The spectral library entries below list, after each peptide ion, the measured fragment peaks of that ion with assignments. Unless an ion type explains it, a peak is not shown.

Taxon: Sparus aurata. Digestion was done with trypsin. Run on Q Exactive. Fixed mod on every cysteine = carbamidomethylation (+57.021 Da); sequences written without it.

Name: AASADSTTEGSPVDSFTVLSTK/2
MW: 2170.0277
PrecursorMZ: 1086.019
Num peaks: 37
159.075 17 int. AS
185.091 12 int. SP
185.164 14 int. VL-CO
201.122 6 int. TV
212.101 18 b(3)-H2O
213.158 28 int. VL
230.111 13 b(3)
242.111 8 int. GSP
248.159 8 y(2)
249.121 9 int. FT
274.102 29 int. SAD
283.138 20 b(4)-H2O
312.154 15 int. PVD
335.190 52 y(3)
345.139 13 int. ASAD
375.151 6 int. ADST
398.164 8 b(5)-H2O
416.175 18 b(5)
430.266 9 y(4)-H2O
448.274 30 y(4)
503.204 7 b(6)
547.340 19 y(5)
648.390 24 y(6)
687.289 7 b(8)-H2O
795.455 14 y(7)
816.336 12 b(9)-H2O
882.490 36 y(8)
997.513 18 y(9)
1193.633 100 y(11)
1280.672 34 y(12)
1337.686 63 y(13)
1338.690 64 y(13) iso1
1466.721 31 y(14)
1567.772 19 y(15)
1568.772 34 y(15) iso1
1668.818 13 y(16)
1755.863 12 y(17)
Probability: 99%

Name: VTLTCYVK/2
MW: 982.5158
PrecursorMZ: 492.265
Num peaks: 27
72.081 100 imm. V
74.060 9 imm. T
84.081 13 imm. K-NH3
86.097 44 imm. L/I
101.107 1 imm. K
129.102 11 y(1)-H2O
130.086 6 y(1)-NH3
133.042 3 imm. C(cam)
136.075 8 imm. Y
147.112 11 y(1)
173.127 34 a(2)
183.112 7 b(2)-H2O
201.122 18 b(2)
246.180 4 y(2)
296.195 2 b(3)-H2O
357.157 3 int. LTC-H2O
375.167 3 int. LTC
409.242 4 y(3)
423.168 2 int. CYV
425.146 4 int. TCY
433.723 2 y(7)-H2O 2+
524.215 2 int. TCYV
538.229 2 int. LTCY
569.272 6 y(4)
670.319 15 y(5)
783.402 17 y(6)
884.449 9 y(7)
Probability: 99%

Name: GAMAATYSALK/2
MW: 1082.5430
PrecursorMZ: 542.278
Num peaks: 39
84.081 12 imm. K-NH3
86.097 31 imm. L/I
101.071 16 a(2)
104.053 100 imm. M
115.086 4 int. AA-CO
129.066 10 b(2)
129.102 14 y(1)-H2O
130.086 9 y(1)-NH3
136.075 38 imm. Y
143.081 2 int. AA
145.097 2 int. AT-CO
147.112 16 y(1)
155.081 5 int. AT-H2O
157.133 3 int. AL-CO
173.092 2 int. AT
175.089 15 int. AM-CO
185.128 2 int. AL
203.084 11 int. AM
226.118 4 int. AAT-H2O
237.122 7 int. TY-CO
244.128 2 int. AAT
260.105 22 b(3)
260.196 8 y(2)
265.117 4 int. TY
274.121 3 int. AMA
303.147 4 a(4)
304.129 2 int. YSA-H2O
322.138 2 int. YSA
331.142 5 b(4)
331.232 5 y(3)
418.264 10 y(4)
423.185 3 int. ATYS
581.327 7 y(5)
682.374 15 y(6)
735.402 3 y(7)-H2O
753.411 28 y(7)
806.439 4 y(8)-H2O
824.448 22 y(8)
955.485 3 y(9)
Probability: 99%

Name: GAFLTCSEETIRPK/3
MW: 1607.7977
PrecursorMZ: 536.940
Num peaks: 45
120.081 100 imm. F
129.065 12 b(2)
129.102 18 y(1)-H2O
130.086 6 y(1)-NH3
133.043 6 imm. C(cam)
147.112 9 y(1)
187.143 10 int. LT-CO
189.086 3 int. SE-CO
191.117 4 int. AF-CO
197.128 3 int. LT-H2O
215.138 13 int. LT
217.081 2 int. SE
219.112 2 int. AF
226.154 2 y(2)-H2O
233.164 19 int. FL-CO
234.090 3 int. TC-CO
244.165 9 y(2)
248.069 2 int. CS
261.159 8 int. FL
262.085 9 int. TC
276.133 12 b(3)
362.204 3 int. FLT
400.265 9 y(3)
471.255 2 y(8)-H2O 2+
480.260 2 y(8) 2+
513.349 6 y(4)
551.269 4 y(9)-H2O 2+
560.275 12 y(9) 2+
601.793 3 y(10)-H2O 2+
610.798 24 y(10) 2+
614.396 14 y(5)
658.335 3 y(11)-H2O 2+
658.835 3 y(11)-H2O 2+ iso1
667.340 10 y(11) 2+
725.423 3 y(6)-H2O
731.869 2 y(12)-H2O 2+
732.374 3 y(12)-H2O 2+ iso1
740.874 4 y(12) 2+
743.437 14 y(6)
854.477 2 y(7)-H2O
872.480 10 y(7)
941.507 3 y(8)-H2O
959.512 25 y(8)
1119.541 8 y(9)
1220.591 6 y(10)
Probability: 99%